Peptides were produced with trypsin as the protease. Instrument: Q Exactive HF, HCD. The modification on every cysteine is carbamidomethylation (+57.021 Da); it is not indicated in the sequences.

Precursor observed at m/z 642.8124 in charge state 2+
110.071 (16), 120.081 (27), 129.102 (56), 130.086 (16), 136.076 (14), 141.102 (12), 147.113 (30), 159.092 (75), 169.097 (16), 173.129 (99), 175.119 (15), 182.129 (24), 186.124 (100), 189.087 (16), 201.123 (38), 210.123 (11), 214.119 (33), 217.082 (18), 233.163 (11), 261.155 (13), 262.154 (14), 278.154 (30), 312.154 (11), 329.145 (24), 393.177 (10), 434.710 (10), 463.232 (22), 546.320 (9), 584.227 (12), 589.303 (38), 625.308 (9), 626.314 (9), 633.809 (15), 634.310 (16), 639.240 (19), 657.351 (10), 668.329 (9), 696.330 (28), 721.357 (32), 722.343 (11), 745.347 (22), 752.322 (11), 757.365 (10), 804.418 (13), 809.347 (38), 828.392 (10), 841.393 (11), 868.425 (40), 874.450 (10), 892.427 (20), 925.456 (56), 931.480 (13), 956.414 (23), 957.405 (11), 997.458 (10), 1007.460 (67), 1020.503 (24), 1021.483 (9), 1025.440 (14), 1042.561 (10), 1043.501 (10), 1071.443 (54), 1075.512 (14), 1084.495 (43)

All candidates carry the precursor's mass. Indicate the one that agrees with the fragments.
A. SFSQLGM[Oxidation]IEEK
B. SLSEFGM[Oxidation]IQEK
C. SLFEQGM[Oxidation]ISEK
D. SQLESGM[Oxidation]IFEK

Candidate B, SLSEFGM[Oxidation]IQEK.

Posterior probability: 99%
Fragment annotation:
173.129 a2
129.102 y1-H2O
1084.495 y9
868.425 y7
201.123 b2
721.357 y6
147.113 y1
120.081 imm. F
1020.503 y9-CH4SO
130.086 y1-NH3
634.310 p-H2O^2+i
633.809 p-H2O^2
804.418 y7-CH4SO
434.710 y7^2
997.458 y8
Probable second peptide in the scan: NVDFGIDM[Oxidation]DSR (2+, m/z 642.78): y1 175.119, b2 214.119, b3 329.145, y5 639.240, y6 752.322, y7 809.347, y8 956.414, y9 1071.443